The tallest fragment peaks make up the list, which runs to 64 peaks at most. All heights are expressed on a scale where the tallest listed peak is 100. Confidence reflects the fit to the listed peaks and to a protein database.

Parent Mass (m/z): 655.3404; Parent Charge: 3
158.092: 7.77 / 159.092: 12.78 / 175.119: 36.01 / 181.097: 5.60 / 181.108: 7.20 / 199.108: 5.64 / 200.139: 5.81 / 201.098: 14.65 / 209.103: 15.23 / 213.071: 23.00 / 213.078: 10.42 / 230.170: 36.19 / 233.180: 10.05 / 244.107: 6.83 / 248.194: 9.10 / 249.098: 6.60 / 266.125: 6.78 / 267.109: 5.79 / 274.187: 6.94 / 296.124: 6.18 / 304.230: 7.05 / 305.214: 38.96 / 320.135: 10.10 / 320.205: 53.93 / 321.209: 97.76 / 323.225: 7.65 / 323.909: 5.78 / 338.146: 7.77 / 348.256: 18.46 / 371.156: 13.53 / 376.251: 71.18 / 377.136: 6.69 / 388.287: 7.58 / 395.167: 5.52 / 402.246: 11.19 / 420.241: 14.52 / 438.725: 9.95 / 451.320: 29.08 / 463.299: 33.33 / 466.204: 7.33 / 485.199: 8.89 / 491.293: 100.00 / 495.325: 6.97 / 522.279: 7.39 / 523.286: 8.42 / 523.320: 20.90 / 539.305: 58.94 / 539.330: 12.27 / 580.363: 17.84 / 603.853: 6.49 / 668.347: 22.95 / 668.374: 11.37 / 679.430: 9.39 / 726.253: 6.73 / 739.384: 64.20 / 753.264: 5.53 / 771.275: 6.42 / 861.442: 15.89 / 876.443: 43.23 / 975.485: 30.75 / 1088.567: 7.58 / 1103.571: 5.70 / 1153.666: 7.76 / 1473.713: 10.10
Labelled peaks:
m/z 175.12: y1
m/z 274.19: y2
m/z 402.25: y3
m/z 539.31: y4
m/z 668.35: y5
m/z 739.38: y6
m/z 876.44: y7
m/z 438.73: y7(2+)
m/z 1103.57: y9
m/z 1473.71: y13
m/z 491.29: b1
m/z 861.44: b5
m/z 975.49: b6
m/z 1088.57: b7
m/z 158.09: y1-17
m/z 522.28: y4-17
m/z 463.30: a1
m/z 181.10: PT-18 internal
m/z 181.11: HA-28 internal
m/z 199.11: PT internal
m/z 209.10: HA internal
m/z 249.10: EH-18 internal
m/z 266.13: HQ internal
m/z 267.11: EH internal
m/z 320.14: HAE-18 internal
m/z 338.15: HAE internal
m/z 371.16: PTGD internal
m/z 395.17: EHQ internal
m/z 466.20: AEHQ internal
m/z 485.20: PTGDN internal
m/z 159.09: immonium W
m/z 305.21: cleaved tag
Proposed peptide: (+304.21)-WPTGDNIHAEHQVR, probability 99%
Calculated mass: 1962.9985 Da | Cleavages seen: 10 of 13 | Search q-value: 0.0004 | Source protein: Pumilio homolog 1 (Pum1, A6ISP6) | Protein positions: 110-123 | Organism: Rattus norvegicus | Measured neutral mass: 1962.999 Da | Order taken from the database: P2-D5

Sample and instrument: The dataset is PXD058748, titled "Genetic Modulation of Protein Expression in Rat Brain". Biological source: Rattus norvegicus. Conditions of this sample: material: whole brain. Digest: trypsin. Spectra were recorded on Orbitrap Fusion using HCD fragmentation.